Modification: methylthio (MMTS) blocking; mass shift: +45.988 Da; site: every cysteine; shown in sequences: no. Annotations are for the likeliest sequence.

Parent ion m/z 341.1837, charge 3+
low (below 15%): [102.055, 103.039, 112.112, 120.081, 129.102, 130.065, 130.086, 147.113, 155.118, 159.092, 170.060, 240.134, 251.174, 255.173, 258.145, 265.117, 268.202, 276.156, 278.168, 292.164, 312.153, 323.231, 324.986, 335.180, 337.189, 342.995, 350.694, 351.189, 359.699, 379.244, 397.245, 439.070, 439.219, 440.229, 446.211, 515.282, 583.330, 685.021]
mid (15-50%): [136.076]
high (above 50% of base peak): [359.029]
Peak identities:
- 147.113: y1 +K
- 276.156: y2 +E
- 439.219: y3 +Y
- 155.118: b1 +[Delta:H(2)C(2)]-K
- 268.202: b2 +L
- 397.245: b3 +E
- 583.330: b4 +W
- 292.164: b4++
- 129.102: y1-H2O
- 130.086: y1-NH3
- 258.145: y2-H2O
- 251.174: b2-NH3
- 335.180: precursor-H2O+++
- 102.055: imm E
- 136.076: imm Y
- 159.092: imm W
Leading candidate: [Delta:H(2)C(2)]-KLEWYEK
How sure: fairly confident
Mods: an acetaldehyde adduct on the N-terminus
Theoretical neutral mass: 1020.5280 Da
Share of listed intensity explained: 39%
Backbone bonds with an ion: 6 of 6
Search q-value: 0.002
Precursor neutral mass: 1020.529 Da

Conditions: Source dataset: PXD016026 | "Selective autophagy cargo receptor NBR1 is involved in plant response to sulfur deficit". Sample from Arabidopsis thaliana. Sample details: treatment: sulfur sufficient. The proteins underwent trypsin digestion. Fragmentation: HCD; instrument: LTQ Orbitrap Velos.